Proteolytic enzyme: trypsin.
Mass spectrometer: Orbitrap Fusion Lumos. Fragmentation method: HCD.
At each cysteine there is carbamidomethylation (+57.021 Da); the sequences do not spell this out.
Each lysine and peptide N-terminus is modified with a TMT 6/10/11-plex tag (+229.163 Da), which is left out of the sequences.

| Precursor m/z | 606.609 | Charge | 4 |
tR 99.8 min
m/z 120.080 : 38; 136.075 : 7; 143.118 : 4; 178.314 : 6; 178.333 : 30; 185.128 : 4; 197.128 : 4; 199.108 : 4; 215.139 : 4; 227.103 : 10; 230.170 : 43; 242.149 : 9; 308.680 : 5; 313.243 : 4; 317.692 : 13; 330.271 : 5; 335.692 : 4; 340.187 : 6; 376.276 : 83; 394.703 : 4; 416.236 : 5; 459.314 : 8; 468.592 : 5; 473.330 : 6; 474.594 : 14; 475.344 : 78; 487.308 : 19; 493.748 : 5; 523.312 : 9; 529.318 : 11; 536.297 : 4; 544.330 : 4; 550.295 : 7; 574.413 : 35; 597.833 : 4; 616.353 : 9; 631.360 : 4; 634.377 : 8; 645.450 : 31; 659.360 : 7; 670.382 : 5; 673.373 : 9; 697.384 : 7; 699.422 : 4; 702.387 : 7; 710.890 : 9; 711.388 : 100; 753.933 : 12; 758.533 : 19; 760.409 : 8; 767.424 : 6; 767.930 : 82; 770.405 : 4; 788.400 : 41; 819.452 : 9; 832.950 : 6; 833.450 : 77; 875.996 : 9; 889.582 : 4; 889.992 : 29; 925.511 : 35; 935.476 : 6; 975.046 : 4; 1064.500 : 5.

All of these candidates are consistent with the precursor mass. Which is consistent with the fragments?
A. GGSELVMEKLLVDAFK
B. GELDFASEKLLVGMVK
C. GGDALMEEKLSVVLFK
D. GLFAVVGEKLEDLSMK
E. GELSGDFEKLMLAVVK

Best fit: E
Ion types: b and y; matched: 2 for A, 5 for B, 1 for C, 1 for D and 18 for E.

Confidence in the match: firm, 99%
Fragment ions: b9++ (711.388), y1+ (376.276), b10++ (767.930), y2+ (475.344), b11++ (833.450), tag ion (230.170), b6+ (788.400), F immonium (120.080), y3+ (574.413), b13++ (925.511), y4+ (645.450), b12++ (889.992), y5+ (758.533), internal EK (487.308), b3+ (529.318), b5+ (673.373), b4+ (616.353), a6+ (760.409), internal FEK (634.377), internal EK-CO (459.314), b9-H2O++ (702.387), b7+ (935.476), b2+ (416.236), y6+ (889.582), internal LA (185.128), b14++ (975.046)